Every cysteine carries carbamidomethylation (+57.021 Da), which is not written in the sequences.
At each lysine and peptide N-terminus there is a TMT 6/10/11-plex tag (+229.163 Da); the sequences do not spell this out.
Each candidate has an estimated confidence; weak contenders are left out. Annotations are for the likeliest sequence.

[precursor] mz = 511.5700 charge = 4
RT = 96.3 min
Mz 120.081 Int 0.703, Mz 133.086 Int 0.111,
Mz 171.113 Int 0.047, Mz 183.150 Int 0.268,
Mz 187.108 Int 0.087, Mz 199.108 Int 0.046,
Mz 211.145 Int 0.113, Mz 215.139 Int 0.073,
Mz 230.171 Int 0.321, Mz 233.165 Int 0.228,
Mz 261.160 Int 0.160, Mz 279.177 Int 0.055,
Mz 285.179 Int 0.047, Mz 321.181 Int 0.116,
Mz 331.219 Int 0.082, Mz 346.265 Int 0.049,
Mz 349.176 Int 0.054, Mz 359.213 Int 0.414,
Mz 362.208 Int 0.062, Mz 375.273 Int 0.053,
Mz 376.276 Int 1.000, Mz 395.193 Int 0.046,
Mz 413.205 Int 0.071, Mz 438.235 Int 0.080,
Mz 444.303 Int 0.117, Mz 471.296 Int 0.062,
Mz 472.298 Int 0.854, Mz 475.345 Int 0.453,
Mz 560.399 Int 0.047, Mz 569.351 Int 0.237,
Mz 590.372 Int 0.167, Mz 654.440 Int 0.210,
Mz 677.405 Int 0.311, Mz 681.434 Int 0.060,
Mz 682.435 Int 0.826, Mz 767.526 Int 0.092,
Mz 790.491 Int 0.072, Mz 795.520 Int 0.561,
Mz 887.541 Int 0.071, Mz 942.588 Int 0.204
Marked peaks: 376.276 [y(1)]; 475.345 [y(2)]; 590.372 [y(3)]; 677.405 [y(4)]; 790.491 [y(5)]; 887.541 [y(6)]; 359.213 [b(1)]; 472.298 [b(2)]; 569.351 [b(3)]; 682.435 [b(4)]; 795.520 [b(5)]; 942.588 [b(6)]; 331.219 [a(1)]; 444.303 [a(2)]; 654.440 [a(4)]; 767.526 [a(5)]; 171.113 [internal-TP-CO]; 183.150 [internal-LP-CO]; 199.108 [internal-TP]; 211.145 [internal-LP]; 215.139 [internal-IT]; 233.165 [internal-IF-CO]; 261.160 [internal-IF]; 362.208 [internal-FIT]; 413.205 [internal-PLSD]; 471.296 [internal-PLIF]; 120.081 [Imm-F]; 230.171 [whole tag]
Top hit: ELPLIFITPLSDVK
Assignment confidence: secure
Modifications: only the fixed ones; Monoisotopic mass: 2042.2433 Da; Precursor error: +3.7 ppm; Protein match: Titin (Ttn, A2ASS6); Position in protein: 13626-13639; Taxon: Mus musculus; Residues the ladder does not order: I7-T8

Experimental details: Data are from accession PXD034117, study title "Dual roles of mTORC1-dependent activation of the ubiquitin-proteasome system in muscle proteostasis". Origin (species): Mus musculus. The sample: material: skeletal muscle. Digest: trypsin. These spectra were measured on Q Exactive HF.